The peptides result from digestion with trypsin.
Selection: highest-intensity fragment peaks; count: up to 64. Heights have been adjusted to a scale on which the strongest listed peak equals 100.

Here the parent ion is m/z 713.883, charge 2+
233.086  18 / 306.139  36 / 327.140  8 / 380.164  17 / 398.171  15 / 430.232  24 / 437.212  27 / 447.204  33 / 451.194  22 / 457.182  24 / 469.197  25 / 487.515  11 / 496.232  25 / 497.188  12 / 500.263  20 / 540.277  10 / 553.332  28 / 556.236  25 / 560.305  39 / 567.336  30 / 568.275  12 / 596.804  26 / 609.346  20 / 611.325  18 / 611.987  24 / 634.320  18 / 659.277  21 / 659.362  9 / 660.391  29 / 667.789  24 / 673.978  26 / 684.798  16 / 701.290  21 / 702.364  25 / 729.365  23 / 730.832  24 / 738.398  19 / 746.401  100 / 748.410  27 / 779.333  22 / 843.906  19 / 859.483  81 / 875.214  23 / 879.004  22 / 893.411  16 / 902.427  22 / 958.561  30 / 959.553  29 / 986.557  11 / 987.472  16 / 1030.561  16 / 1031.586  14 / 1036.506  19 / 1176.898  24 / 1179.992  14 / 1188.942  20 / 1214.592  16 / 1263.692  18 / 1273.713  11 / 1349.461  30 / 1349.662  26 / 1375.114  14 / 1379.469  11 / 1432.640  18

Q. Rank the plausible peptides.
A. YSFAVISVLGENK (99%)

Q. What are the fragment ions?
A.
ion	m/z
y7	746.401
y8	859.483
y5	560.305
y9	958.561
y7-NH3	729.365
b4-H2O	451.194
y12	1263.692
b3-H2O	380.164
b3	398.171
b5	568.275
a5	540.277
y6	659.362

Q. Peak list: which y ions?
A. y5, y6, y7, y8, y9 and y12.

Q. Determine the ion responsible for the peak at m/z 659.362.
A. The peak at m/z 659.362 is the ion y6, which here means the last 6 residues (VLGENK), charge 1+.

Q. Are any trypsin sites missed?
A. Count: 0.

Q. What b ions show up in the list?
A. b3 and b5.